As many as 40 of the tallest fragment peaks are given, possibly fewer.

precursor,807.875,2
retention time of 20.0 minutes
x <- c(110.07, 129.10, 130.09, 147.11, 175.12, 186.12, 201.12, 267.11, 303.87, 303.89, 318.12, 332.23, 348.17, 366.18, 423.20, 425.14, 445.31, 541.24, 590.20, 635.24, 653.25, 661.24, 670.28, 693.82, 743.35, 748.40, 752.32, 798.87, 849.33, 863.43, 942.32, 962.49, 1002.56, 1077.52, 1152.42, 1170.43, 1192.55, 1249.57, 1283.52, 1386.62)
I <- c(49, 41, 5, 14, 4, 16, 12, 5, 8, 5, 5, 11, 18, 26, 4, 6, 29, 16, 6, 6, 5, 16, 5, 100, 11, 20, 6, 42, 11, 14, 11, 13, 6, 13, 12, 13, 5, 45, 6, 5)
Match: EVHGN[Deamidated]DVDGMDLGKK
Certainty: firm
Calculated monoisotopic mass: 1613.7355 Da
Matched intensity: 87%
Precursor neutral mass: 1613.735 Da
Order taken from the database: G9-D11, G13-K14
Ion assignments:
110.07: immonium H
129.10: y1-H2O
130.09: y1-NH3
147.11: y1
186.12: internal-GK
201.12: a2
332.23: y3
348.17: b3-H2O
366.18: b3
423.20: b4
425.14: internal-HGN[Deamidated]D
445.31: y4
635.24: b6-H2O
653.25: b6
693.82: y13²⁺
743.35: y14²⁺
748.40: y7
752.32: b7
798.87: p-H2O²⁺
849.33: b8-H2O
863.43: y8
962.49: y9
1077.52: y10
1152.42: b11-H2O
1170.43: b11
1192.55: y11
1249.57: y12
1283.52: b12
1386.62: y13

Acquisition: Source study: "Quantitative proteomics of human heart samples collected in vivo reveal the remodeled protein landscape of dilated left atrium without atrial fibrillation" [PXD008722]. This sample is of Homo sapiens origin. Recorded for this sample: material: right atrium biopsy; clinical group: mitral valve regurgitation; fraction: 7. The proteins underwent trypsin digestion. For these measurements the instrument was Q Exactive and fragmentation was done by HCD.